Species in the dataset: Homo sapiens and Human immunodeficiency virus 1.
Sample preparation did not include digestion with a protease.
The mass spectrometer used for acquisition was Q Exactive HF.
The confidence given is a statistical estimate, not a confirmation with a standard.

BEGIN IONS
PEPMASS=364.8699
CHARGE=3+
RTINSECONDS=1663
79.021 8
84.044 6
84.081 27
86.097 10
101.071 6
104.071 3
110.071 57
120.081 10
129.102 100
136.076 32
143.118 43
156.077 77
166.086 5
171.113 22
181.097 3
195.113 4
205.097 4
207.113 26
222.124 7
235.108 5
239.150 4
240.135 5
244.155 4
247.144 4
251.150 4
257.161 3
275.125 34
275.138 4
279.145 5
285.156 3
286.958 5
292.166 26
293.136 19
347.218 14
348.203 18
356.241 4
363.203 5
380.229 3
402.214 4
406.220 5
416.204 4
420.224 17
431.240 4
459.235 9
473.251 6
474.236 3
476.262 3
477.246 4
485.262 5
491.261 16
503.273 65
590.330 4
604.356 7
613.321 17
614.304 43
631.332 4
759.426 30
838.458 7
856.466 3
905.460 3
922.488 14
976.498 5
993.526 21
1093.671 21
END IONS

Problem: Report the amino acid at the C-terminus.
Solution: Residue: histidine (H).

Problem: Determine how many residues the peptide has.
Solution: 9 residues.

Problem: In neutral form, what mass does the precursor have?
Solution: 1091.588 Da, from (m/z − 1.00728) × 3.

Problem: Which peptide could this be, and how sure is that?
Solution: VAYKQPIHH
Chance of being right: 99%

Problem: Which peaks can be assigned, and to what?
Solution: 156.077 [y1], 293.136 [y2], 406.220 [y3], 503.273 [y4], 631.332 [y5], 759.426 [y6], 922.488 [y7], 993.526 [y8], 171.113 [b2], 590.330 [b5], 275.125 [y2-H2O], 485.262 [y4-H2O], 614.304 [y5-NH3], 905.460 [y7-NH3], 976.498 [y8-NH3], 143.118 [a2], 207.113 [int. AY-CO], 235.108 [int. AY], 251.150 [int. IH], 257.161 [int. KQ], 292.166 [int. YK], 348.203 [int. PIH], 363.203 [int. AYK], 420.224 [int. YKQ], 476.262 [int. QPIH], 491.261 [int. AYKQ], 84.044 [immonium Q-NH3], 84.081 [immonium K-NH3], 86.097 [immonium L/I], 101.071 [immonium Q], 110.071 [immonium H], 136.076 [immonium Y]